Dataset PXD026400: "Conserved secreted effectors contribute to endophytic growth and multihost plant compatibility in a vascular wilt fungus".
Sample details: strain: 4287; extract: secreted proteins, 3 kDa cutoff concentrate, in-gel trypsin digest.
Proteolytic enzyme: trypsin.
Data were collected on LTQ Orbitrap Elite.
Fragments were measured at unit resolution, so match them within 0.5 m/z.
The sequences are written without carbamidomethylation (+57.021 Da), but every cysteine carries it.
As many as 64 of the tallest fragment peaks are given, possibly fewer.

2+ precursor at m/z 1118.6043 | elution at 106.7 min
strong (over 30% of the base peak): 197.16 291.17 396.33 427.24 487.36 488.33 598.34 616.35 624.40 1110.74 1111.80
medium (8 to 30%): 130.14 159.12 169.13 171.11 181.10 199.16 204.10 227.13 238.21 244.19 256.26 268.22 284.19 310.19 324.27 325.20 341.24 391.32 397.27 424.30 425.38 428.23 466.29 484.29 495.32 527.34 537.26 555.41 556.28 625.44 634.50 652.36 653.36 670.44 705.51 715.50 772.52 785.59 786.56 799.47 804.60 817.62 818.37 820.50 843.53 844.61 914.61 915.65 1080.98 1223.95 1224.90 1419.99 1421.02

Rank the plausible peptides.
WGPTLDFPVIPVAGAVEPVSGK
Confidence: confident, 99%

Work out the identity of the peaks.
204.10 y2, 291.17 y3, 487.36 y5, 616.35 y6, 715.50 y7, 786.56 y8, 843.53 y9, 1110.74 y12, 1419.99 y15, 244.19 b2, 341.24 b3, 555.41 b5, 670.44 b6, 130.14 y1-NH3, 424.30 b4-H2O, 652.36 b6-H2O, 799.47 b7-H2O, 527.34 a5, 914.61 y10 or b8, 488.33 y5 iso1, 844.61 y9 iso1, 1111.80 y12 iso1, 1421.02 y15 iso1

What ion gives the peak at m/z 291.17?
It is y3 at m/z 291.17: the last 3 residues (SGK), charge 1+.

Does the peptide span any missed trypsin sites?
Count: 0.

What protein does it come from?
Galactose oxidase (gaoB, E6PBN4), residues 196 to 217.